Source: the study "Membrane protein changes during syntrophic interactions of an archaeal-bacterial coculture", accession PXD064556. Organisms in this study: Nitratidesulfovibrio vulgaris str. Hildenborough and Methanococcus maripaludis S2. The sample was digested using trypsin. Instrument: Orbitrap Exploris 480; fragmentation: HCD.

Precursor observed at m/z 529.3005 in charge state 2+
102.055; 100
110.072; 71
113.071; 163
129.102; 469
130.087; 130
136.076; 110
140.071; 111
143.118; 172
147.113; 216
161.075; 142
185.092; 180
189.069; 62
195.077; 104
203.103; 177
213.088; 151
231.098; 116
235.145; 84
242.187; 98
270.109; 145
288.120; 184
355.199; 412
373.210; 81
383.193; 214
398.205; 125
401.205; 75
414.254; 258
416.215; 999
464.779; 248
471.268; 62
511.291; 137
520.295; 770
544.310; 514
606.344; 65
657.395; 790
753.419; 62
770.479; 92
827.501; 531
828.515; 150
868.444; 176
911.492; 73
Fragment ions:
mz,ion
102.06,a1
129.10,y1-H2O
130.09,y1-NH3
147.11,y1
203.10,a2
213.09,b2-H2O
231.10,b2
242.19,int. IK
270.11,b3-H2O
288.12,b3
373.21,a4
383.19,b4-H2O
398.21,y4-H2O
401.21,b4
414.25,y8++
416.22,y4
464.78,y9++
520.30,precursor-H2O++
544.31,y5
657.40,y6
770.48,y7
827.50,y8
911.49,b9
Best match: ETGIIKPGDK (99%)
Calculated monoisotopic mass: 1056.5815 Da; Matched intensity: 74%; Cleavages seen: 7 of 9; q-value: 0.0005; Measured neutral mass: 1056.586 Da; Specificity: one end was not made by the enzyme